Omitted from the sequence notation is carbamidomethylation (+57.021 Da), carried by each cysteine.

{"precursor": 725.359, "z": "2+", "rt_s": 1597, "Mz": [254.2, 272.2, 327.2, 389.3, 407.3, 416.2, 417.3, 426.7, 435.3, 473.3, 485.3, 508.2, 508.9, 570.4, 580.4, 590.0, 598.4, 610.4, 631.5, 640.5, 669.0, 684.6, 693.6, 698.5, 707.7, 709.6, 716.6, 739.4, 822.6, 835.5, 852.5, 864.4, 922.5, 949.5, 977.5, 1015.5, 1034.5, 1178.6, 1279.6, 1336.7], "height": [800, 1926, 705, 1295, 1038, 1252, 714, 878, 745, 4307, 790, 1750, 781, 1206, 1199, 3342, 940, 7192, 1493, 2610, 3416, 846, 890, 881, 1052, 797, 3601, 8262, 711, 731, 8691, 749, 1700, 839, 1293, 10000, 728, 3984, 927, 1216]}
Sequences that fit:
#1 LGTYYLEHGGSPR: very strong
Molecular formula: C65H96N18O20
Matched intensity: 87%
Cleavages seen: 9 of 12
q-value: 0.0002
Measured neutral mass: 1448.703 Da
Order taken from the database: G10-R13
Labelled peaks:
416.2,y4
473.3,y5
610.4,y6
739.4,y7
852.5,y8
426.7,y8^2
1015.5,y9
508.2,y9^2
1178.6,y10
1279.6,y11
640.5,y11^2
1336.7,y12
669.0,y12^2
435.3,b4
598.4,b5
977.5,b8
1034.5,b9
835.5,y8-17
631.5,y11-18^2
580.4,b5-18
822.6,b7-18
407.3,a4
570.4,a5
949.5,a8
254.2,b3-18 or y2-18
272.2,y2 or b3
590.0,y10^2 or b11^2
716.6,precursor-18^2

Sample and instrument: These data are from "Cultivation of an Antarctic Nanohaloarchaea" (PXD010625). Conditions of this sample: run type: fraction series; organism: Candidatus Nanohaloarchaeum antarcticus with Halorubrum lacusprofundi (enrichment co-culture); material: cells (whole cell protein extract); extract: SDS-PAGE gel slice, in-gel trypsin digest; fraction: gel slice below 52 kDa. Peptides were generated by digestion with trypsin. MS/MS acquired on Orbitrap Fusion Lumos. The fragment scans are low resolution (about ±0.5 m/z).